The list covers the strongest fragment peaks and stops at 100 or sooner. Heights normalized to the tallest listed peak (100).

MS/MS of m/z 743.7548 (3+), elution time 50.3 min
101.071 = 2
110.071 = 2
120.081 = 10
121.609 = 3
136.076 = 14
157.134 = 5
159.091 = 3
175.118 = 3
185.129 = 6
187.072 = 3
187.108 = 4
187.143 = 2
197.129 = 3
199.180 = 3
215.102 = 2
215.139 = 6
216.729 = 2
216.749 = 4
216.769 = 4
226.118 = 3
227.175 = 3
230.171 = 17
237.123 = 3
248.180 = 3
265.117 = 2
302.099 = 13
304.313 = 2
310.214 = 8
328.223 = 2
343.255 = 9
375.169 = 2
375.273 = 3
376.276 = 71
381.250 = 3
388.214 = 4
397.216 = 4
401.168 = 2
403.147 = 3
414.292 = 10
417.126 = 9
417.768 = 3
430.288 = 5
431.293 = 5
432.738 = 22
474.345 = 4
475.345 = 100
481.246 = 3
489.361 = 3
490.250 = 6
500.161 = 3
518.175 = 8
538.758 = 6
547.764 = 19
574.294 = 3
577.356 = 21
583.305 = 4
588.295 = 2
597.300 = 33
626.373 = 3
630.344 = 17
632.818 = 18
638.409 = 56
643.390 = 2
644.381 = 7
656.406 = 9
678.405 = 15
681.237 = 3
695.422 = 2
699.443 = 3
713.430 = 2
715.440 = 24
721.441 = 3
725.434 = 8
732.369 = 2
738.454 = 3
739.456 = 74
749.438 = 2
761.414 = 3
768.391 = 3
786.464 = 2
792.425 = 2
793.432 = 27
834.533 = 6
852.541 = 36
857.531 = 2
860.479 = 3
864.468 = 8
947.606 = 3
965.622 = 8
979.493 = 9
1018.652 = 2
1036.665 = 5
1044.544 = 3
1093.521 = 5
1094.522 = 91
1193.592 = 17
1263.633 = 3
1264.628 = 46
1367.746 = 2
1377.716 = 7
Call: [+229.1629]-IAYTDADDVAILTYVK[+229.1629]
Posterior probability: 99%
Modifications: a TMT 6/10/11-plex tag on the N-terminus and a TMT 6/10/11-plex tag on K16; Elemental formula: C97[13C]8H167N19[15N]2O31; Mass error: +3.6 ppm; Intensity explained: 70%; Backbone bonds with an ion: 15 of 15; From protein: Telomeric repeat-binding factor 2-interacting protein 1 (Terf2ip, Q5EAN7); Protein's organism: Rattus norvegicus; Neutral mass: 2228.243 Da; Residues whose order the peaks leave open: none
Annotation: 376.276 is y1, 475.345 is y2, 638.409 is y3, 739.456 is y4, 852.541 is y5, 965.622 is y6, 1036.665 is y7, 343.255 is b1, 414.292 is b2, 577.356 is b3, 678.405 is b4, 793.432 is b5, 864.468 is b6, 979.493 is b7, 1094.522 is b8, 1193.592 is b9, 1264.628 is b10, 1377.716 is b11, 721.441 is y4-H2O, 834.533 is y5-H2O, 417.768 is y5-H2O++, 947.606 is y6-H2O, 1018.652 is y7-H2O, 157.134 is AI-CO internal, 185.129 is AI internal, 187.072 is DA internal, 187.108 is DV-CO internal, 187.143 is LT-CO internal, 197.129 is LT-H2O internal, 199.180 is IL-CO internal, 215.102 is DV internal, 215.139 is LT internal, 227.175 is IL internal, 237.123 is YT-CO internal, 265.117 is YT internal, 302.099 is DAD internal, 310.214 is ILT-H2O internal, 328.223 is ILT internal, 401.168 is ADDV internal, 403.147 is TDAD internal, 417.126 is DADD internal, 136.076 is imm. Y, 230.171 is cleaved tag

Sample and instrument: Material from Rattus norvegicus was analysed. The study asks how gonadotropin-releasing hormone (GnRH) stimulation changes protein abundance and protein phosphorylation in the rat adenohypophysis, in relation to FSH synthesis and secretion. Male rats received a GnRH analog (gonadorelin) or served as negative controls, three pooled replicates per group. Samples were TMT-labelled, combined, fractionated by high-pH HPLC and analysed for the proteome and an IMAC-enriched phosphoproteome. Conditions of this sample: material: adenohypophysis; multiplexed conditions: negative control and GnRH (gonadorelin) treated. Proteins were proteolysed with trypsin. Note that the data were acquired on Q Exactive HF with HCD fragmentation.